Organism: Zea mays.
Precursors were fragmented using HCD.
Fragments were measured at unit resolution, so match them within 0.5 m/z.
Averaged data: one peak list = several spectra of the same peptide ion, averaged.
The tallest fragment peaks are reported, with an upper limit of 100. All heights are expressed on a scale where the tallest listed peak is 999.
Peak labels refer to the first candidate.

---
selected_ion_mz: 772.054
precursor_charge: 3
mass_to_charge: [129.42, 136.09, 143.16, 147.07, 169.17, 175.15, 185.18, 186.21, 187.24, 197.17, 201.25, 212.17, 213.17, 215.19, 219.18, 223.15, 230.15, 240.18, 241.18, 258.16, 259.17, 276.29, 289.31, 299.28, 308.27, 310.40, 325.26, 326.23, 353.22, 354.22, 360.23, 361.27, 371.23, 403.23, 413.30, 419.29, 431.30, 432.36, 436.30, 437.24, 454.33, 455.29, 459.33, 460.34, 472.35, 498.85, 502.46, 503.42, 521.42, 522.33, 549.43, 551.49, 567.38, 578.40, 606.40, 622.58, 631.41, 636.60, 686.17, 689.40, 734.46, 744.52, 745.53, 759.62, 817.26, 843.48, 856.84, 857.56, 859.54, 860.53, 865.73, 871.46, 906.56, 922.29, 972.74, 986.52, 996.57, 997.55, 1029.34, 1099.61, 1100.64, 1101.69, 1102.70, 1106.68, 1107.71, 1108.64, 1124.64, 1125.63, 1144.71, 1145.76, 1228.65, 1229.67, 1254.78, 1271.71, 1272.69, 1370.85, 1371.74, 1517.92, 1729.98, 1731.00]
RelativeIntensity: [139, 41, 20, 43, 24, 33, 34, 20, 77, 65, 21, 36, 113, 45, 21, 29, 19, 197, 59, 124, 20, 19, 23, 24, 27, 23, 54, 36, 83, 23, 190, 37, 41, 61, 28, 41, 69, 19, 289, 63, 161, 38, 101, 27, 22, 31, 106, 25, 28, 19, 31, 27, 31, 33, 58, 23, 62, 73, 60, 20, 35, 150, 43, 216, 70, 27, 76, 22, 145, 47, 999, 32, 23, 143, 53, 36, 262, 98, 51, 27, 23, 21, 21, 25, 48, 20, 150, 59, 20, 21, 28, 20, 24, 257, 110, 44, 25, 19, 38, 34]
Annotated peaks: 175.15 is y1 +R; 289.31 is y3 +GG; 403.23 is y4 +N; 502.46 is y5 +V; 631.41 is y6 +E; 744.52 is y7 +L; 859.54 is y8 +D; 996.57 is y9 +H; 498.85 is y9^2; 1124.64 is y10 +Q; 1271.71 is y11 +F; 636.60 is y11^2; 1370.85 is y12 +V; 1517.92 is y13 +F; 759.62 is y13^2; 1729.98 is y15 +PD; 865.73 is y15^2; 922.29 is y16^2 +I; 972.74 is y17^2 +T; 1029.34 is y18^2 +L; 258.16 is b2 +EQ; 371.23 is b3 +L; 472.35 is b4 +T; 215.19 is y2-NH3; 240.18 is b2-H2O; 353.22 is b3-H2O; 454.33 is b4-H2O; 567.38 is b5-H2O; 503.42 is y5 M+1; 745.53 is y7 M+1; 860.53 is y8 M+1; 997.55 is y9 M+1; 1125.63 is y10 M+1; 1272.69 is y11 M+1; 1371.74 is y12 M+1; 1731.00 is y15 M+1
Call: EQLTIPDFVFQHDLEVNGGR
Certainty: 99%
Calculated mass: 2313.1390 Da; Bonds covered: 16 of 19; Order not shown by the fragments: E1-Q2, P6-D7